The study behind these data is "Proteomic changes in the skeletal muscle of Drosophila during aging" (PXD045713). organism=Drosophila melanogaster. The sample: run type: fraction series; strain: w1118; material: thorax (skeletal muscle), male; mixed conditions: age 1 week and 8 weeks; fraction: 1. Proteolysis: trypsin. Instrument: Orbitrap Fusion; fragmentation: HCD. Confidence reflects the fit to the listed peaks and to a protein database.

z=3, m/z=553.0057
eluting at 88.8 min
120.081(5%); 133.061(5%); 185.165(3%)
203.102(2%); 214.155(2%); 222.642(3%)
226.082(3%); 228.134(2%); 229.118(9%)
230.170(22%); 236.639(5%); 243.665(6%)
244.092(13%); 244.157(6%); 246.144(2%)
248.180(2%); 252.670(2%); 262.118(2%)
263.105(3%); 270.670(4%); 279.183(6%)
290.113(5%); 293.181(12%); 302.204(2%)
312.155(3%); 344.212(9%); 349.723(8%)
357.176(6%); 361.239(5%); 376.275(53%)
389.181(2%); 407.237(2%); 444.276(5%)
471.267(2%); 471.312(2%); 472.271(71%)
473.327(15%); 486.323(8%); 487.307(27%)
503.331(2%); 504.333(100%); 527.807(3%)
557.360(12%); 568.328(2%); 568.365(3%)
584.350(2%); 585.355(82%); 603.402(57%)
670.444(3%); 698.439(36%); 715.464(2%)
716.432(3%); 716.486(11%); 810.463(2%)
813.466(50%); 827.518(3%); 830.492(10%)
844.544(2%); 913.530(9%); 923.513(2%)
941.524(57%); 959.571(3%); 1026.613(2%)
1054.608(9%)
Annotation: 504.33 y2 | 585.36 b3 | 472.27 b2 | 603.40 y3 | 941.52 b6 | 376.28 y1 | 813.47 b5 | 698.44 b4 | 487.31 y2-NH3 | 230.17 whole tag | 244.09 internal DQ | 557.36 a3 | 716.49 y4 | 1054.61 b7 | 229.12 internal ID | 913.53 a6 | 344.21 b1 | 486.32 y2-H2O | 244.16 y2-NH3++ | 357.18 internal IDQ | 444.28 a2 | 827.52 y5-NH3 | 959.57 y6 | 670.44 a4 | 252.67 y2++ | 568.33 b3-NH3 | 1026.61 a7 | 844.54 y5 | 228.13 internal VQ | 302.20 y3++ | 923.51 b6-H2O
Candidate: (tmt)-NQIIDQLVQK(tmt) - 0.99
Modified residues: a TMT 6/10/11-plex tag on the N-terminus and a TMT 6/10/11-plex tag on K10
Formula: C68[13C]8H131N17[15N]2O21
Intensity explained: 84%
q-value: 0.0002
Protein's organism: Drosophila melanogaster
Residues whose order the peaks leave open: none